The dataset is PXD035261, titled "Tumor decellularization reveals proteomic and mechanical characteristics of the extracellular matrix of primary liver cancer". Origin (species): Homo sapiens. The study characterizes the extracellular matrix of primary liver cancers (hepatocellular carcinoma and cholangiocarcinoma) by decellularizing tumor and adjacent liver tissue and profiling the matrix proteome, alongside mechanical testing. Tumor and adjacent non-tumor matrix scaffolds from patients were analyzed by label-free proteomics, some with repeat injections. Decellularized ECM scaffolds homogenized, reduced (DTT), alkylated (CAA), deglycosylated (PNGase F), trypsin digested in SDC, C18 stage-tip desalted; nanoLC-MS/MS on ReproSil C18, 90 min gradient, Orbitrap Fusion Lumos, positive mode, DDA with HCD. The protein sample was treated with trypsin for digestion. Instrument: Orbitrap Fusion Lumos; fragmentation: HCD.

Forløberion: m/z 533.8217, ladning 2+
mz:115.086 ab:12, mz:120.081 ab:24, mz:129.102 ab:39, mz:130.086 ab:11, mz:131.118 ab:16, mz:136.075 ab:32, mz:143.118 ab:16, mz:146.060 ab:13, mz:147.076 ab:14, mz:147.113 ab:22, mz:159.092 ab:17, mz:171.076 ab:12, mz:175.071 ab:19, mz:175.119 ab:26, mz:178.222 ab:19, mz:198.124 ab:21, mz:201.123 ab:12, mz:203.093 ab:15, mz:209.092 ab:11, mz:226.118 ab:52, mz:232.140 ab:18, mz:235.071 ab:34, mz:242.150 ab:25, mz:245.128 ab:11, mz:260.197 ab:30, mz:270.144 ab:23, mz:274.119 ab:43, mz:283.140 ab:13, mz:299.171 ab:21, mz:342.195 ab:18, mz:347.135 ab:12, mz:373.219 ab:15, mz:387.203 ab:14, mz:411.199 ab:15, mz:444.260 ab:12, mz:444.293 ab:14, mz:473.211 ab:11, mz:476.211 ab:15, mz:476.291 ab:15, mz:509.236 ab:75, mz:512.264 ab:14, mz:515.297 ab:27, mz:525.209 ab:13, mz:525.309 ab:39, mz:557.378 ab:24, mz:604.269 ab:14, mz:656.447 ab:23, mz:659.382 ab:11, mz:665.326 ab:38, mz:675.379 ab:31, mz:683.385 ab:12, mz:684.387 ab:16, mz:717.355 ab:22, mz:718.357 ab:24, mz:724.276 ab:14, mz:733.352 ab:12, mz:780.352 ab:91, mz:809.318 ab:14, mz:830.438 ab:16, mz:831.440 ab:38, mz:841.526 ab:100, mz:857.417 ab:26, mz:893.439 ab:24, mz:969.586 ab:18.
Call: PQGQVIVAVR (0.99)
PTMs: none
Monoisotopic mass: 1065.6295 Da
Mass error: -0.6 ppm
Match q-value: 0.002
Species: Homo sapiens
Measured neutral mass: 1065.629 Da
Cleavage: one end was not made by the enzyme
Annotation:
- 175.12: y1
- 198.12: a2
- 209.09: b2-NH3
- 226.12: b2
- 283.14: b3
- 411.20: b4
- 444.29: y4
- 525.31: precursor-NH3++
- 557.38: y5
- 656.45: y6
- 841.53: y8
- 969.59: y9